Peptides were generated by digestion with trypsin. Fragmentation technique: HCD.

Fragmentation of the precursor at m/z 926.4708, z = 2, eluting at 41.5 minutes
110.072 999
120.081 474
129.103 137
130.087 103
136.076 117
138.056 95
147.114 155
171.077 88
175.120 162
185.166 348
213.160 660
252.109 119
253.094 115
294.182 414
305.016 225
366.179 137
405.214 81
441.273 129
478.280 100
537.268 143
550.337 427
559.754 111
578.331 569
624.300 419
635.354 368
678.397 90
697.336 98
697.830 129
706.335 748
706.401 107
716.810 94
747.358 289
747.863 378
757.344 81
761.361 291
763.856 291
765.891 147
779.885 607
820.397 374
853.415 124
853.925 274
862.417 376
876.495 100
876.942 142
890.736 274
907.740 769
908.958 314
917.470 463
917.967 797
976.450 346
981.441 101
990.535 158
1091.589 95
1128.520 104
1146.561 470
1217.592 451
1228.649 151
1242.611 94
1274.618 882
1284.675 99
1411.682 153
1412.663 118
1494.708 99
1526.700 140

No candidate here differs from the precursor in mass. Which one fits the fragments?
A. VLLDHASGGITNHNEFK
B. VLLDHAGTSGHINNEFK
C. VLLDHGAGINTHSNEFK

C fits best. Ion types: b and y; matched: 15 for A, 17 for B and 27 for C.

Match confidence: 99%
Ion assignments:
imm(H) 110.07
imm(F) 120.08
y1-H2O 129.10
y1-NH3 130.09
y1 147.11
a2 185.17
b2 213.16
DH internal 253.09
y2 294.18
LDH internal 366.18
y3-H2O 405.21
b4 441.27
y4 537.27
a5 550.34
b5 578.33
y5 624.30
b6 635.35
a7 678.40
y13-H2O++ 697.34
y13-NH3++ 697.83
y13++ 706.34
b7 706.40
y6 761.36
y14++ 763.86
b15++ 779.89
y15++ 820.40
b16++ 853.42
y7 862.42
b9 876.50
y16++ 876.94
parent-H2O++ 917.47
parent-NH3++ 917.97
y8 976.45
b10 990.54
b11 1091.59
y10 1146.56
y11 1217.59
b12 1228.65
y12 1274.62
y13 1411.68
y14 1526.70